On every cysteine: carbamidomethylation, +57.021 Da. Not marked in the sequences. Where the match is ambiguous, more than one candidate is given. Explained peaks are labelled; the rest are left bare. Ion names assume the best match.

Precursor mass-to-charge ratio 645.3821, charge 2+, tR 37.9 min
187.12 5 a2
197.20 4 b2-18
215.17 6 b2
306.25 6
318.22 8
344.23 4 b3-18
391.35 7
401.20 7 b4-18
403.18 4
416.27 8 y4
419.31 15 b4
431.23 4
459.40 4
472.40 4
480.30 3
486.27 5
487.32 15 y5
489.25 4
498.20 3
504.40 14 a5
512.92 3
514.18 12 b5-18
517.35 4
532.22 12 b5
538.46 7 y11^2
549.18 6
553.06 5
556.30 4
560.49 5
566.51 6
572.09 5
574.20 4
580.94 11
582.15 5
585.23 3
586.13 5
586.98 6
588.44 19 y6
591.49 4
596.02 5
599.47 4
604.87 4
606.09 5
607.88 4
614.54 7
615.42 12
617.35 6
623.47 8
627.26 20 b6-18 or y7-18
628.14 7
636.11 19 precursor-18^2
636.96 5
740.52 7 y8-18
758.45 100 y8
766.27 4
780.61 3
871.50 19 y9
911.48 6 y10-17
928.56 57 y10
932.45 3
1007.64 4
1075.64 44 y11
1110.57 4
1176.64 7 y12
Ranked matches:
#1 LTFGILGTAGIAR, 99%
Modified residues: none; Molecular formula: C59H100N16O16; Monoisotopic mass: 1288.7503 Da; Error: -0.5 ppm; Bonds covered: 8 of 12; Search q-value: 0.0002; Observed mass: 1288.750 Da; Order taken from the database: L6-G7, G10-R13

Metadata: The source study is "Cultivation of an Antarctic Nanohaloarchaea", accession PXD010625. Sample details: run type: fraction series; organism: Candidatus Nanohaloarchaeum antarcticus with Halorubrum lacusprofundi (enrichment co-culture); material: cells (whole cell protein extract); extract: SDS-PAGE gel slice, in-gel trypsin digest; fraction: gel slice below 52 kDa. The proteins were cleaved with trypsin. The spectra were recorded on Orbitrap Fusion Lumos. Fragment m/z values are accurate only to about 0.5.